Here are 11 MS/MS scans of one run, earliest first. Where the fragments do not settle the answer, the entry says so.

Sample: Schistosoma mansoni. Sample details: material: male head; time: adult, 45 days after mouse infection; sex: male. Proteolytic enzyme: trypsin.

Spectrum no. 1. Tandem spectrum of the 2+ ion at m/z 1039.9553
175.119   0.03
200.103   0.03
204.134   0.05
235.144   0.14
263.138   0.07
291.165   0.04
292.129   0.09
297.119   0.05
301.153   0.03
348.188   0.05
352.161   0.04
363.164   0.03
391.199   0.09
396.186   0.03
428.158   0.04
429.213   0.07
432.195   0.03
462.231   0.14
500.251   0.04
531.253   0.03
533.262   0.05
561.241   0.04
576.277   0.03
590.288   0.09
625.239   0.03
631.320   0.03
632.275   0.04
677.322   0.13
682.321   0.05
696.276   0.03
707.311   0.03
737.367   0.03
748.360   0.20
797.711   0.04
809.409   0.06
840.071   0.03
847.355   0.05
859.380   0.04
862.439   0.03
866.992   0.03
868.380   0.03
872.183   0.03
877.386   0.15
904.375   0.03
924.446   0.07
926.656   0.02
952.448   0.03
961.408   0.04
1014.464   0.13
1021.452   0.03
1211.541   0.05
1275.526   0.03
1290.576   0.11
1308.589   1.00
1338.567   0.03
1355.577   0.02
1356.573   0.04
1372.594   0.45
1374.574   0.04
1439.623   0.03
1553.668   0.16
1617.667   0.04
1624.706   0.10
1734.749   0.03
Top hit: VYQAGGMPGGM[Oxidation]HEASGAGGGSGK (secure)
Intensity explained: 72%; Bonds covered: 16 of 22; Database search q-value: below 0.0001
Ion assignments:
175.119   0.03 = none
200.103   0.03 = internal-QA
204.134   0.05 = y2
235.144   0.14 = a2
263.138   0.07 = b2
291.165   0.04 = y3
292.129   0.09 = internal-YQ
297.119   0.05 = none
301.153   0.03 = none
348.188   0.05 = y4
352.161   0.04 = none
363.164   0.03 = internal-YQA
391.199   0.09 = b3
396.186   0.03 = none
428.158   0.04 = none
429.213   0.07 = none
432.195   0.03 = none
462.231   0.14 = b4
500.251   0.04 = none
531.253   0.03 = none
533.262   0.05 = y7
561.241   0.04 = none
576.277   0.03 = b6
590.288   0.09 = y8
625.239   0.03 = internal-PGGM[Oxidation]HE
631.320   0.03 = none
632.275   0.04 = none
677.322   0.13 = y9
682.321   0.05 = none
696.276   0.03 = none
707.311   0.03 = b7
737.367   0.03 = none
748.360   0.20 = y10
797.711   0.04 = none
809.409   0.06 = none
840.071   0.03 = none
847.355   0.05 = none
859.380   0.04 = y11-H2O
862.439   0.03 = none
866.992   0.03 = none
868.380   0.03 = none
872.183   0.03 = none
877.386   0.15 = y11
904.375   0.03 = none
924.446   0.07 = none
926.656   0.02 = none
952.448   0.03 = none
961.408   0.04 = none
1014.464   0.13 = y12
1021.452   0.03 = none
1211.541   0.05 = y15-CH4SO
1275.526   0.03 = y15
1290.576   0.11 = none
1308.589   1.00 = y16-CH4SO
1338.567   0.03 = none
1355.577   0.02 = y16-NH3
1356.573   0.04 = none
1372.594   0.45 = y16
1374.574   0.04 = none
1439.623   0.03 = y17-CH4SO
1553.668   0.16 = y19-CH4SO
1617.667   0.04 = b17
1624.706   0.10 = y20-CH4SO
1734.749   0.03 = none

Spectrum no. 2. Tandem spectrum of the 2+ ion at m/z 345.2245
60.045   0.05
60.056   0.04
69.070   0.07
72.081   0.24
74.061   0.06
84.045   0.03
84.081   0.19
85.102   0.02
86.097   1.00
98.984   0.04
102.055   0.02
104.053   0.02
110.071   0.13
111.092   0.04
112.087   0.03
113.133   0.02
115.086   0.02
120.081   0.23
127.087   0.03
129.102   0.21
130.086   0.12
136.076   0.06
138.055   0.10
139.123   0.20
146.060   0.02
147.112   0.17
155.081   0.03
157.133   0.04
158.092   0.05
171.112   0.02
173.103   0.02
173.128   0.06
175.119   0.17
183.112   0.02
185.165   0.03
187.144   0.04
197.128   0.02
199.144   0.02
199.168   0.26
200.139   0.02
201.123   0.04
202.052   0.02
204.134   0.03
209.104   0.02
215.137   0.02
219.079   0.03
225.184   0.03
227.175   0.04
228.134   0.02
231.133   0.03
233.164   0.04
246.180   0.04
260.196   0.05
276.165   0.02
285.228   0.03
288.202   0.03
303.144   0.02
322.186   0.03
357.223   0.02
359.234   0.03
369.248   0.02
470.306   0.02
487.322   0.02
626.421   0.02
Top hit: no reliable match

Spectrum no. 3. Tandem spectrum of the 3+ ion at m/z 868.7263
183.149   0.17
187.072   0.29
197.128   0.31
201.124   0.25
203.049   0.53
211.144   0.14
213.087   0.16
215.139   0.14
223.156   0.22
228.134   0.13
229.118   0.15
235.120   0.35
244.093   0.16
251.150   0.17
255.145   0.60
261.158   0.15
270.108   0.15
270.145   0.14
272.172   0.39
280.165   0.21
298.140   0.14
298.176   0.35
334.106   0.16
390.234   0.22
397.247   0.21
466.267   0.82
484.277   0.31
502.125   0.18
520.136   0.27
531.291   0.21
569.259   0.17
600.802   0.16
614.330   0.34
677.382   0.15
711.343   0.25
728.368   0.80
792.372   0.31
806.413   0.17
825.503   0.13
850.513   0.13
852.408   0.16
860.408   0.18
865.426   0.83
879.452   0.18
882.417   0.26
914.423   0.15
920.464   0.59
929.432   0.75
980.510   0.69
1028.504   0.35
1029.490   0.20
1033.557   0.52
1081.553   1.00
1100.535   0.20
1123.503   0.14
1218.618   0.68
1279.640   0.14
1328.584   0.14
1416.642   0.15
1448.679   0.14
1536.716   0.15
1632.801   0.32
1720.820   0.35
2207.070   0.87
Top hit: GEM[Oxidation]PPHIFSISDNAYHNM[Oxidation]LQDR (uncertain)
Ion assignments:
183.149   0.17 = none
187.072   0.29 = b2
197.128   0.31 = none
201.124   0.25 = none
203.049   0.53 = none
211.144   0.14 = none
213.087   0.16 = none
215.139   0.14 = none
223.156   0.22 = none
228.134   0.13 = none
229.118   0.15 = none
235.120   0.35 = none
244.093   0.16 = none
251.150   0.17 = none
255.145   0.60 = none
261.158   0.15 = none
270.108   0.15 = b3-CH4SO
270.145   0.14 = none
272.172   0.39 = none
280.165   0.21 = none
298.140   0.14 = none
298.176   0.35 = none
334.106   0.16 = b3
390.234   0.22 = none
397.247   0.21 = none
466.267   0.82 = none
484.277   0.31 = none
502.125   0.18 = none
520.136   0.27 = none
531.291   0.21 = y4
569.259   0.17 = none
600.802   0.16 = none
614.330   0.34 = y5-CH4SO
677.382   0.15 = none
711.343   0.25 = none
728.368   0.80 = y6-CH4SO
792.372   0.31 = y6
806.413   0.17 = none
825.503   0.13 = none
850.513   0.13 = none
852.408   0.16 = none
860.408   0.18 = none
865.426   0.83 = y7-CH4SO
879.452   0.18 = none
882.417   0.26 = none
914.423   0.15 = none
920.464   0.59 = none
929.432   0.75 = y7
980.510   0.69 = none
1028.504   0.35 = none
1029.490   0.20 = none
1033.557   0.52 = none
1081.553   1.00 = none
1100.535   0.20 = none
1123.503   0.14 = none
1218.618   0.68 = none
1279.640   0.14 = none
1328.584   0.14 = none
1416.642   0.15 = none
1448.679   0.14 = b14-CH4SO
1536.716   0.15 = none
1632.801   0.32 = none
1720.820   0.35 = none
2207.070   0.87 = y19-CH4SO

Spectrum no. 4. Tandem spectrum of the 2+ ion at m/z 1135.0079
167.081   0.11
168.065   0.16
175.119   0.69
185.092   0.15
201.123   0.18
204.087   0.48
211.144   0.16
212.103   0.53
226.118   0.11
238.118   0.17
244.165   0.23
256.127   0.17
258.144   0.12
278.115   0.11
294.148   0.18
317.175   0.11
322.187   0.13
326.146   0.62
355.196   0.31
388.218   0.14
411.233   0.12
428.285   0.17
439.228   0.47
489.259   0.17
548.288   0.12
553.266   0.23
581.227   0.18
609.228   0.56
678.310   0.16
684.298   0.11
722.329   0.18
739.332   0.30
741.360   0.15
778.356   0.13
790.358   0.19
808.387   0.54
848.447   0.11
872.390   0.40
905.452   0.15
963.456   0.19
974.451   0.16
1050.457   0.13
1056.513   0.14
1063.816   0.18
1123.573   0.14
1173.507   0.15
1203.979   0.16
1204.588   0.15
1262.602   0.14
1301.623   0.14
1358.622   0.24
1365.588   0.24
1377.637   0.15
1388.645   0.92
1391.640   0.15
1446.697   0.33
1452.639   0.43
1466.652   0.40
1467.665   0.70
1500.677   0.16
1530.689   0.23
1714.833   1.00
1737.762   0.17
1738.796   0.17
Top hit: AGGDPNNITEEDAISTMTSAM[Oxidation]K (probable)
Intensity explained: 24%; Bonds covered: 6 of 21; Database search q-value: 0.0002; Organism: Schistosoma mansoni
Ion assignments:
167.081   0.11 = none
168.065   0.16 = none
175.119   0.69 = none
185.092   0.15 = none
201.123   0.18 = none
204.087   0.48 = none
211.144   0.16 = none
212.103   0.53 = none
226.118   0.11 = none
238.118   0.17 = none
244.165   0.23 = none
256.127   0.17 = none
258.144   0.12 = none
278.115   0.11 = none
294.148   0.18 = y2
317.175   0.11 = none
322.187   0.13 = none
326.146   0.62 = none
355.196   0.31 = none
388.218   0.14 = y4-CH4SO
411.233   0.12 = none
428.285   0.17 = none
439.228   0.47 = none
489.259   0.17 = none
548.288   0.12 = none
553.266   0.23 = y5
581.227   0.18 = none
609.228   0.56 = b7-NH3
678.310   0.16 = none
684.298   0.11 = y6
722.329   0.18 = none
739.332   0.30 = b8
741.360   0.15 = none
778.356   0.13 = none
790.358   0.19 = none
808.387   0.54 = y8-CH4SO
848.447   0.11 = none
872.390   0.40 = y8
905.452   0.15 = none
963.456   0.19 = none
974.451   0.16 = none
1050.457   0.13 = none
1056.513   0.14 = y10
1063.816   0.18 = none
1123.573   0.14 = none
1173.507   0.15 = none
1203.979   0.16 = none
1204.588   0.15 = none
1262.602   0.14 = none
1301.623   0.14 = none
1358.622   0.24 = none
1365.588   0.24 = none
1377.637   0.15 = none
1388.645   0.92 = none
1391.640   0.15 = none
1446.697   0.33 = none
1452.639   0.43 = none
1466.652   0.40 = b15-H2O
1467.665   0.70 = b15-H2O 13C
1500.677   0.16 = none
1530.689   0.23 = y14
1714.833   1.00 = none
1737.762   0.17 = none
1738.796   0.17 = none

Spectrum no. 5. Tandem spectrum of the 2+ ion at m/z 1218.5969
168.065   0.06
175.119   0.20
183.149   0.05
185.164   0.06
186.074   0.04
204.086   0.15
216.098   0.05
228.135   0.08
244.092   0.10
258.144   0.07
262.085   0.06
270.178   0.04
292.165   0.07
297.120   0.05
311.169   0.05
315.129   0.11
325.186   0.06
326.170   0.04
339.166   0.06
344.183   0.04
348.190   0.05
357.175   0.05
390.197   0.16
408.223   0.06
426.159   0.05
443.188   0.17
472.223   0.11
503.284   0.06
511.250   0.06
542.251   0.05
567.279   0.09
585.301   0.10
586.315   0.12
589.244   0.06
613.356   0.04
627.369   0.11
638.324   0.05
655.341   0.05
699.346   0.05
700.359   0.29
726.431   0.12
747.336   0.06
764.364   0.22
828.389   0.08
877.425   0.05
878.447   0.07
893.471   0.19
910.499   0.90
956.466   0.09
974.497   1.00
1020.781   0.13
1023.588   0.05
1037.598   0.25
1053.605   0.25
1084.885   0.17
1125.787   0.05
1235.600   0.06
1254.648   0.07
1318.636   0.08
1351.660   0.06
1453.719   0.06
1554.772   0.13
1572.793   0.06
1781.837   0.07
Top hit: LVGAENAYTAQC[Carbamidomethyl]ALPINM[Oxidation]LNEK (probable)
Intensity explained: 54%; Bonds covered: 7 of 21; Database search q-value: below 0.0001; Organism: Schistosoma mansoni
Ion assignments:
168.065   0.06 = none
175.119   0.20 = none
183.149   0.05 = none
185.164   0.06 = a2
186.074   0.04 = none
204.086   0.15 = none
216.098   0.05 = none
228.135   0.08 = internal-VGA
244.092   0.10 = none
258.144   0.07 = y2-H2O
262.085   0.06 = none
270.178   0.04 = b3
292.165   0.07 = none
297.120   0.05 = internal-AEN-H2O
311.169   0.05 = none
315.129   0.11 = internal-AEN
325.186   0.06 = internal-PIN
326.170   0.04 = none
339.166   0.06 = internal-LNE-H2O
344.183   0.04 = none
348.190   0.05 = none
357.175   0.05 = internal-LNE
390.197   0.16 = y3
408.223   0.06 = none
426.159   0.05 = none
443.188   0.17 = none
472.223   0.11 = internal-PINM[Oxidation]
503.284   0.06 = y4
511.250   0.06 = none
542.251   0.05 = none
567.279   0.09 = b6-NH3
585.301   0.10 = none
586.315   0.12 = y5-CH4SO
589.244   0.06 = none
613.356   0.04 = none
627.369   0.11 = none
638.324   0.05 = b7-NH3
655.341   0.05 = b7
699.346   0.05 = internal-PINM[Oxidation]LN
700.359   0.29 = y6-CH4SO
726.431   0.12 = none
747.336   0.06 = y6-NH3
764.364   0.22 = y6
828.389   0.08 = none
877.425   0.05 = none
878.447   0.07 = none
893.471   0.19 = none
910.499   0.90 = y8-CH4SO
956.466   0.09 = none
974.497   1.00 = y8
1020.781   0.13 = none
1023.588   0.05 = y9-CH4SO
1037.598   0.25 = none
1053.605   0.25 = none
1084.885   0.17 = none
1125.787   0.05 = none
1235.600   0.06 = none
1254.648   0.07 = y11-CH4SO
1318.636   0.08 = y11
1351.660   0.06 = none
1453.719   0.06 = none
1554.772   0.13 = none
1572.793   0.06 = none
1781.837   0.07 = y15

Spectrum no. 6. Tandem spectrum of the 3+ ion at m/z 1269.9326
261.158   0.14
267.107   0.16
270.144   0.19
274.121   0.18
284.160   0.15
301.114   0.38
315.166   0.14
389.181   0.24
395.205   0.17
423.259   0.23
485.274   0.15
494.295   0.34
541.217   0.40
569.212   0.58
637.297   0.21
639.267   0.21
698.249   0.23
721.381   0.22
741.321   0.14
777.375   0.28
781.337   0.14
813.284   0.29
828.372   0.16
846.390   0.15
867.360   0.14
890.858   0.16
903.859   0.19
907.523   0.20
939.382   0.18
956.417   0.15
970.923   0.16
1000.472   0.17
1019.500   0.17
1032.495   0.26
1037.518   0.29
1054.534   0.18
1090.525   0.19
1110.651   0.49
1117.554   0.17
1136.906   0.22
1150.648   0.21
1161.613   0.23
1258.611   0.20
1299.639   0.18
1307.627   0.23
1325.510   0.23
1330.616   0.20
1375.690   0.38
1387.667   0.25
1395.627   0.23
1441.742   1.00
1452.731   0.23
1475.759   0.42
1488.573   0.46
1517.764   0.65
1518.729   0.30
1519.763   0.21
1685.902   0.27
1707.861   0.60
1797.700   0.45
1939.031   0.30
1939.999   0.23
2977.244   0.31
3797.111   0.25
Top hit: NADMHEDM[Oxidation]QETAVHTAAAALDKYEIEKDVAAYIK (probable)
Intensity explained: 33%; Bonds covered: 11 of 33; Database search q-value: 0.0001; Organism: Schistosoma mansoni
Ion assignments:
261.158   0.14 = none
267.107   0.16 = none
270.144   0.19 = none
274.121   0.18 = none
284.160   0.15 = none
301.114   0.38 = b3
315.166   0.14 = internal-TAAA
389.181   0.24 = none
395.205   0.17 = none
423.259   0.23 = y3
485.274   0.15 = none
494.295   0.34 = y4
541.217   0.40 = a5
569.212   0.58 = b5
637.297   0.21 = none
639.267   0.21 = none
698.249   0.23 = b6
721.381   0.22 = y12^2
741.321   0.14 = none
777.375   0.28 = none
781.337   0.14 = none
813.284   0.29 = b7
828.372   0.16 = none
846.390   0.15 = none
867.360   0.14 = none
890.858   0.16 = b16-NH3^2
903.859   0.19 = none
907.523   0.20 = y8
939.382   0.18 = none
956.417   0.15 = none
970.923   0.16 = none
1000.472   0.17 = none
1019.500   0.17 = none
1032.495   0.26 = none
1037.518   0.29 = none
1054.534   0.18 = none
1090.525   0.19 = none
1110.651   0.49 = none
1117.554   0.17 = none
1136.906   0.22 = none
1150.648   0.21 = none
1161.613   0.23 = none
1258.611   0.20 = none
1299.639   0.18 = none
1307.627   0.23 = none
1325.510   0.23 = b12-CH4SO
1330.616   0.20 = none
1375.690   0.38 = none
1387.667   0.25 = none
1395.627   0.23 = none
1441.742   1.00 = y12
1452.731   0.23 = none
1475.759   0.42 = none
1488.573   0.46 = b13
1517.764   0.65 = none
1518.729   0.30 = none
1519.763   0.21 = none
1685.902   0.27 = none
1707.861   0.60 = none
1797.700   0.45 = b16
1939.031   0.30 = none
1939.999   0.23 = y17
2977.244   0.31 = none
3797.111   0.25 = none

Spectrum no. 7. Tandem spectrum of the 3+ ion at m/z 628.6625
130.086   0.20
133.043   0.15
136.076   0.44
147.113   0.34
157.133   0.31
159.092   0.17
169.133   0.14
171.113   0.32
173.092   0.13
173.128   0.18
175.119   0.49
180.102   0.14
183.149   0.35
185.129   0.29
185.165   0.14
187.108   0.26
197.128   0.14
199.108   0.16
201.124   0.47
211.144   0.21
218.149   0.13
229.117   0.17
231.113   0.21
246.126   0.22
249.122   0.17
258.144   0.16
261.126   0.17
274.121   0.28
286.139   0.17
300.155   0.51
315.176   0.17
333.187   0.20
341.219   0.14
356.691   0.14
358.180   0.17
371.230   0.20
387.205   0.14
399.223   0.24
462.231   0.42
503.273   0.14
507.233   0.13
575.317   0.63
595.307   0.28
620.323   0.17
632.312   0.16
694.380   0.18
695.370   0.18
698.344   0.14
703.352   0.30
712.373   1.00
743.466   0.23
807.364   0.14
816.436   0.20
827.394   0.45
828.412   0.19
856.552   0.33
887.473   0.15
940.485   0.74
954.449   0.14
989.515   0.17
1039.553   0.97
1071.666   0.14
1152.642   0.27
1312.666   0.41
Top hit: TPLM[Oxidation]LC[Carbamidomethyl]IVLDHLESAR (secure)
Intensity explained: 40%; Bonds covered: 11 of 15; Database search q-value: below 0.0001; Organism: Schistosoma mansoni
Ion assignments:
130.086   0.20 = none
133.043   0.15 = imm(C(cam))
136.076   0.44 = none
147.113   0.34 = none
157.133   0.31 = none
159.092   0.17 = none
169.133   0.14 = none
171.113   0.32 = a2
173.092   0.13 = none
173.128   0.18 = none
175.119   0.49 = y1
180.102   0.14 = none
183.149   0.35 = none
185.129   0.29 = none
185.165   0.14 = none
187.108   0.26 = none
197.128   0.14 = none
199.108   0.16 = b2
201.124   0.47 = none
211.144   0.21 = none
218.149   0.13 = none
229.117   0.17 = none
231.113   0.21 = none
246.126   0.22 = none
249.122   0.17 = none
258.144   0.16 = none
261.126   0.17 = none
274.121   0.28 = none
286.139   0.17 = none
300.155   0.51 = none
315.176   0.17 = y3-H2O
333.187   0.20 = y3
341.219   0.14 = none
356.691   0.14 = y6^2
358.180   0.17 = internal-PLM[Oxidation]
371.230   0.20 = none
387.205   0.14 = internal-LC[Carbamidomethyl]I
399.223   0.24 = none
462.231   0.42 = y4
503.273   0.14 = none
507.233   0.13 = none
575.317   0.63 = y5
595.307   0.28 = none
620.323   0.17 = none
632.312   0.16 = none
694.380   0.18 = none
695.370   0.18 = none
698.344   0.14 = none
703.352   0.30 = none
712.373   1.00 = y6
743.466   0.23 = none
807.364   0.14 = none
816.436   0.20 = none
827.394   0.45 = y7
828.412   0.19 = none
856.552   0.33 = none
887.473   0.15 = none
940.485   0.74 = y8
954.449   0.14 = none
989.515   0.17 = none
1039.553   0.97 = y9
1071.666   0.14 = none
1152.642   0.27 = y10
1312.666   0.41 = y11

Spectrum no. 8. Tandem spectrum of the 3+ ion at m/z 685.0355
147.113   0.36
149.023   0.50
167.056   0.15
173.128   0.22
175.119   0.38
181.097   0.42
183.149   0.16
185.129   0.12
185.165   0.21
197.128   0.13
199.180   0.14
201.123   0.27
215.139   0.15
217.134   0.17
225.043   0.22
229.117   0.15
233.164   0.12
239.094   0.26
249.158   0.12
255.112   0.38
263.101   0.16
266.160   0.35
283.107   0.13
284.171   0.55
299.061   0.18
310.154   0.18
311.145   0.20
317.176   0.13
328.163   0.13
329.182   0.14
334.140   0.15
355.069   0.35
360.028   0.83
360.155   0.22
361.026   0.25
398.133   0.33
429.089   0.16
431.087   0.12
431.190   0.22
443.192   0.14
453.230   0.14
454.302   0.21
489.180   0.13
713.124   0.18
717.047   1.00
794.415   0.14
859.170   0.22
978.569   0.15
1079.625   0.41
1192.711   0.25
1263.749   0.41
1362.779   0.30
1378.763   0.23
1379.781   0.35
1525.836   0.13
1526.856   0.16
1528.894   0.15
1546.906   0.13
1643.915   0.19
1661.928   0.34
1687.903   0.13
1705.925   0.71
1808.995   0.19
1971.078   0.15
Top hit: M[Oxidation]PFDALTNLVRPIIGDHK (probable)
Intensity explained: 26%; Bonds covered: 6 of 17; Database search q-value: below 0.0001; Organism: Schistosoma mansoni
Ion assignments:
147.113   0.36 = y1
149.023   0.50 = none
167.056   0.15 = none
173.128   0.22 = none
175.119   0.38 = none
181.097   0.42 = b2-CH4SO
183.149   0.16 = none
185.129   0.12 = none
185.165   0.21 = none
197.128   0.13 = none
199.180   0.14 = none
201.123   0.27 = none
215.139   0.15 = none
217.134   0.17 = none
225.043   0.22 = none
229.117   0.15 = none
233.164   0.12 = none
239.094   0.26 = none
249.158   0.12 = none
255.112   0.38 = none
263.101   0.16 = none
266.160   0.35 = y2-H2O
283.107   0.13 = none
284.171   0.55 = y2
299.061   0.18 = none
310.154   0.18 = none
311.145   0.20 = none
317.176   0.13 = none
328.163   0.13 = b3-CH4SO
329.182   0.14 = none
334.140   0.15 = none
355.069   0.35 = none
360.028   0.83 = none
360.155   0.22 = none
361.026   0.25 = none
398.133   0.33 = none
429.089   0.16 = none
431.087   0.12 = none
431.190   0.22 = none
443.192   0.14 = b4-CH4SO
453.230   0.14 = none
454.302   0.21 = none
489.180   0.13 = b4-H2O
713.124   0.18 = none
717.047   1.00 = none
794.415   0.14 = none
859.170   0.22 = none
978.569   0.15 = none
1079.625   0.41 = none
1192.711   0.25 = none
1263.749   0.41 = none
1362.779   0.30 = y12
1378.763   0.23 = none
1379.781   0.35 = none
1525.836   0.13 = none
1526.856   0.16 = none
1528.894   0.15 = y14-H2O
1546.906   0.13 = y14
1643.915   0.19 = y15-H2O
1661.928   0.34 = y15
1687.903   0.13 = none
1705.925   0.71 = b16-CH4SO
1808.995   0.19 = y16
1971.078   0.15 = none

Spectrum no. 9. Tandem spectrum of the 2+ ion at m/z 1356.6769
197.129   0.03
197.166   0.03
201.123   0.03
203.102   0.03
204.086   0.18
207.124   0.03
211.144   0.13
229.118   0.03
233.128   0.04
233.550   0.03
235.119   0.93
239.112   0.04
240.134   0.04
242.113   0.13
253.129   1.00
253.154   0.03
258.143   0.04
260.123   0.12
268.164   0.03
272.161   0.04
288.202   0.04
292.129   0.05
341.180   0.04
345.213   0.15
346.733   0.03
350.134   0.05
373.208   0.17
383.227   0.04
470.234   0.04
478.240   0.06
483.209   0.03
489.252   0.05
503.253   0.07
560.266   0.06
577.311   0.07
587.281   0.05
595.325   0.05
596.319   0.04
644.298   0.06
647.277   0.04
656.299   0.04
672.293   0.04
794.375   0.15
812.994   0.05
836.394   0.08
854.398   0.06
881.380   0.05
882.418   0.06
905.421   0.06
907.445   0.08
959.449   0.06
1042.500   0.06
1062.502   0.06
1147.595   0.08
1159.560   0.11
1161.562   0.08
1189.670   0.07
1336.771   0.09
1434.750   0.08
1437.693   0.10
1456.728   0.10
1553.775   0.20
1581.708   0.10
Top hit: no reliable match

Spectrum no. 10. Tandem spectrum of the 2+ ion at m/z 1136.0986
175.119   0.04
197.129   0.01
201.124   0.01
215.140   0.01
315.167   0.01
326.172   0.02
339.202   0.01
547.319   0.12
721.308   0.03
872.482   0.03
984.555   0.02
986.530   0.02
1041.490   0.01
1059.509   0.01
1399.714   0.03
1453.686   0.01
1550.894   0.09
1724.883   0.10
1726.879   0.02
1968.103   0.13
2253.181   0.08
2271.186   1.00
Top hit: MGDNFRPIQLLNPIDTLASR (probable)
Intensity explained: 91%; Bonds covered: 7 of 19; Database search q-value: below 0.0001
Ion assignments:
175.119   0.04 = y1
197.129   0.01 = none
201.124   0.01 = none
215.140   0.01 = none
315.167   0.01 = none
326.172   0.02 = internal-PID
339.202   0.01 = internal-PIQ
547.319   0.12 = y5
721.308   0.03 = b6
872.482   0.03 = y8
984.555   0.02 = y17^2
986.530   0.02 = y9
1041.490   0.01 = b9-H2O
1059.509   0.01 = b9
1399.714   0.03 = b12
1453.686   0.01 = none
1550.894   0.09 = y14
1724.883   0.10 = b15
1726.879   0.02 = none
1968.103   0.13 = y17
2253.181   0.08 = none
2271.186   1.00 = p

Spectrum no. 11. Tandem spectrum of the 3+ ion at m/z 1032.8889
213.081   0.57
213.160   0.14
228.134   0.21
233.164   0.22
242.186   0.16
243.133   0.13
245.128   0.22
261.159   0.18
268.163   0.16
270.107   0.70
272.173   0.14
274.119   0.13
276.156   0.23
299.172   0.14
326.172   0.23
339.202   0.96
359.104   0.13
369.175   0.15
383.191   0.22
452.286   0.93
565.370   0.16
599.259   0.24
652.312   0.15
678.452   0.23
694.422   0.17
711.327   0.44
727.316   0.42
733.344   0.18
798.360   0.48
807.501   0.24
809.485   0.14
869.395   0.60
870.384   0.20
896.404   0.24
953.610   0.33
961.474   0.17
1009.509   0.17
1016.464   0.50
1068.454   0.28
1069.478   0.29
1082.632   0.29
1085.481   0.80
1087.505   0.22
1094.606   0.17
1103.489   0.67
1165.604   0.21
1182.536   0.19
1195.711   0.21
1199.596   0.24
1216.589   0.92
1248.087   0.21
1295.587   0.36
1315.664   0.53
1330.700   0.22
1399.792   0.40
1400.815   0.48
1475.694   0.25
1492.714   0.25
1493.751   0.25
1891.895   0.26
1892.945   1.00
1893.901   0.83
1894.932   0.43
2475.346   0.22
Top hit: TVM[Oxidation]NHQAAFSLVGPDLGFIEPLQLLLKE (probable)
Intensity explained: 48%; Bonds covered: 13 of 27; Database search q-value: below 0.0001
Ion assignments:
213.081   0.57 = none
213.160   0.14 = none
228.134   0.21 = none
233.164   0.22 = none
242.186   0.16 = none
243.133   0.13 = none
245.128   0.22 = none
261.159   0.18 = none
268.163   0.16 = none
270.107   0.70 = internal-GPD
272.173   0.14 = none
274.119   0.13 = none
276.156   0.23 = y2
299.172   0.14 = none
326.172   0.23 = internal-PDL
339.202   0.96 = internal-PLQ
359.104   0.13 = none
369.175   0.15 = internal-VGPD
383.191   0.22 = internal-GPDL
452.286   0.93 = internal-PLQL
565.370   0.16 = internal-PLQLL
599.259   0.24 = b5
652.312   0.15 = none
678.452   0.23 = internal-PLQLLL
694.422   0.17 = none
711.327   0.44 = none
727.316   0.42 = b6
733.344   0.18 = none
798.360   0.48 = b7
807.501   0.24 = none
809.485   0.14 = none
869.395   0.60 = b8
870.384   0.20 = none
896.404   0.24 = none
953.610   0.33 = y8
961.474   0.17 = none
1009.509   0.17 = none
1016.464   0.50 = b9
1068.454   0.28 = none
1069.478   0.29 = none
1082.632   0.29 = y9
1085.481   0.80 = b10-H2O
1087.505   0.22 = none
1094.606   0.17 = none
1103.489   0.67 = b10
1165.604   0.21 = none
1182.536   0.19 = none
1195.711   0.21 = y10
1199.596   0.24 = none
1216.589   0.92 = b11
1248.087   0.21 = none
1295.587   0.36 = none
1315.664   0.53 = b12
1330.700   0.22 = none
1399.792   0.40 = y12
1400.815   0.48 = none
1475.694   0.25 = none
1492.714   0.25 = none
1493.751   0.25 = none
1891.895   0.26 = none
1892.945   1.00 = none
1893.901   0.83 = none
1894.932   0.43 = none
2475.346   0.22 = none